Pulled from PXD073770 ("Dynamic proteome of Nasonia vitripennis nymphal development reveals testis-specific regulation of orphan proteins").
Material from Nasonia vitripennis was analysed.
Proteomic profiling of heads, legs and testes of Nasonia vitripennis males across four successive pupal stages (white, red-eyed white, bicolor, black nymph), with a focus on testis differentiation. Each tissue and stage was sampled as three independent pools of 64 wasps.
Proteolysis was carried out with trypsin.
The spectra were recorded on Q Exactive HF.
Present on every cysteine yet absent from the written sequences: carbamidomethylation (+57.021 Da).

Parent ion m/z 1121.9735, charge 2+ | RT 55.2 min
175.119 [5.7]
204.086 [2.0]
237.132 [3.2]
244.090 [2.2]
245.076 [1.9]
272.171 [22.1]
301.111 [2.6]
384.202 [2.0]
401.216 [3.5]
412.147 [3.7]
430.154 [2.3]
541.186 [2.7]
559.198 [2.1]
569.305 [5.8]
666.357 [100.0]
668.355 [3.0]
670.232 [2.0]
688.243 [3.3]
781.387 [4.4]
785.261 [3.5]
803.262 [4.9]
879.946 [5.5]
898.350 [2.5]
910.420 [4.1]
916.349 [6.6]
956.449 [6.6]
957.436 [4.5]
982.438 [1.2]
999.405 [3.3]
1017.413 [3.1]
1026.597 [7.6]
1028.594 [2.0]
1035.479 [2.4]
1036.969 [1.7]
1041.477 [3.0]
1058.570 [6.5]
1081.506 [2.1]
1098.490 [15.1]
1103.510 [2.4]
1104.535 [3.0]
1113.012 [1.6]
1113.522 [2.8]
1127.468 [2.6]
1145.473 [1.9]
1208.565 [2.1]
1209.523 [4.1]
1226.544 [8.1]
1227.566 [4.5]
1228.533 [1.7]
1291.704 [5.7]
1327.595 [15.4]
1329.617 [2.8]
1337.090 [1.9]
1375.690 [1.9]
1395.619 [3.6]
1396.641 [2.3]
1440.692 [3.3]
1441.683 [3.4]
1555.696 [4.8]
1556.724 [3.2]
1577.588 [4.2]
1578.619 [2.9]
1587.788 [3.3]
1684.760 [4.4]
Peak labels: [(175.12, "y1"), (245.08, "int. DE"), (272.17, "y2"), (301.11, "b4"), (401.22, "y3"), (412.15, "b5-H2O"), (430.15, "b5"), (541.19, "b6-H2O"), (559.20, "b6"), (569.31, "y5"), (666.36, "y6"), (670.23, "b7-H2O"), (688.24, "b7"), (781.39, "y7"), (785.26, "b8-H2O"), (803.26, "b8"), (898.35, "b9-H2O"), (910.42, "y8"), (916.35, "b9"), (999.41, "b10-H2O"), (1017.41, "b10"), (1041.48, "y9"), (1098.49, "y10"), (1127.47, "b11-H2O"), (1145.47, "b11"), (1209.52, "y11-NH3"), (1226.54, "y11"), (1327.60, "y12"), (1440.69, "y13"), (1555.70, "y14"), (1577.59, "b15"), (1684.76, "y15")]
Possible identities:
1. GGADEEEDLTQGMEDPPAEPR | 99%
Modifications: none
Theoretical neutral mass: 2241.9332 Da
Intensity explained: 72%
Backbone bonds with an ion: 16 of 20
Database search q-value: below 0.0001
Species: Nasonia vitripennis
Precursor neutral mass: 2241.932 Da